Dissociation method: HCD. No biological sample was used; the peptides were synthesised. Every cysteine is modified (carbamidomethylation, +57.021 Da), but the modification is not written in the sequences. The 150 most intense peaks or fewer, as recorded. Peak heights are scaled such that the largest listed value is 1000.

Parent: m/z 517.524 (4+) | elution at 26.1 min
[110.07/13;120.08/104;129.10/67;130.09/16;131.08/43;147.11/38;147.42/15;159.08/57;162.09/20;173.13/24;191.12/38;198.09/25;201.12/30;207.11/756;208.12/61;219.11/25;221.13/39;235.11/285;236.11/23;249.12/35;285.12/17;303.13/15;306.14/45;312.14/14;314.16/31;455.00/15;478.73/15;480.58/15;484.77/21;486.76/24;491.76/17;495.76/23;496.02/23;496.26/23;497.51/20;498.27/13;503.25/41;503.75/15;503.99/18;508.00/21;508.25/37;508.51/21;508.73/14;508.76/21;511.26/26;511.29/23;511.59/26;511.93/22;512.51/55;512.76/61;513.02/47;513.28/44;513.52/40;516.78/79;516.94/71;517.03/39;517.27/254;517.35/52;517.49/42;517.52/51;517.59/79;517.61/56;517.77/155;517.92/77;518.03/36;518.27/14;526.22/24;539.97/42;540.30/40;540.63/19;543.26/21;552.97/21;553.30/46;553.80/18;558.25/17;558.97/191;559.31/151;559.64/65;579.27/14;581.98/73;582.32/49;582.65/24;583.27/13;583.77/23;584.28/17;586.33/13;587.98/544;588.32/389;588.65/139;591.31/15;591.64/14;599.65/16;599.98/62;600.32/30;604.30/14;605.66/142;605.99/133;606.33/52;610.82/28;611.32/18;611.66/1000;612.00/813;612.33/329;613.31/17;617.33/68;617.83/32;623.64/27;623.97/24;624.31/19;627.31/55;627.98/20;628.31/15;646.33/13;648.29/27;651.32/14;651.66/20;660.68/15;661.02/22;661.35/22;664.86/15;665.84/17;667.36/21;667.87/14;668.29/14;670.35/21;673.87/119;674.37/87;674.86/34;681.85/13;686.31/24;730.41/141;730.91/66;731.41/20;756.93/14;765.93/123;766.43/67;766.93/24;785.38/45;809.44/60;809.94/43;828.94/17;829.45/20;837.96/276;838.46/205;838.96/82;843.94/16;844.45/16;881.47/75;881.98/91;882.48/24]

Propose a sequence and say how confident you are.
#1 SFASGSALLQHQRIHTGEK, 99%

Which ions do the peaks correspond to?
110.07,immonium H
120.08,immonium F
129.10,y1-H2O
130.09,y1-NH3
131.08,int. AS-CO
147.11,y1
159.08,int. AS
191.12,int. FA-CO
207.11,a2
208.12,a2 isotope
219.11,int. FA
235.11,b2
236.11,b2 isotope
303.13,int. ASGS
306.14,b3
484.77,y8++
495.76,y18++++
496.02,y18++++ isotope
513.02,precursor-H2O++++
513.28,precursor-H2O++++ isotope
513.52,precursor-H2O++++ 2nd isotope
517.52,precursor++++
539.97,y14+++
540.30,y14+++ isotope
540.63,y14+++ 2nd isotope
553.30,y9++
553.80,y9++ isotope
558.97,y15+++
559.31,y15+++ isotope
559.64,y15+++ 2nd isotope
587.98,y16+++
588.32,y16+++ isotope
588.65,y16+++ 2nd isotope
611.66,y17+++
612.00,y17+++ isotope
612.33,y17+++ 2nd isotope
617.33,y10++
617.83,y10++ isotope
660.68,y18+++
661.02,y18+++ isotope
661.35,y18+++ 2nd isotope
664.86,y11-H2O++
673.87,y11++
674.37,y11++ isotope
730.41,y12++
730.91,y12++ isotope
731.41,y12++ 2nd isotope
756.93,y13-H2O++
765.93,y13++
766.43,y13++ isotope
766.93,y13++ 2nd isotope
809.44,y14++
809.94,y14++ isotope
828.94,y15-H2O++
829.45,y15-NH3++
837.96,y15++
838.46,y15++ isotope
838.96,y15++ 2nd isotope
881.47,y16++
881.98,y16++ isotope
882.48,y16++ 2nd isotope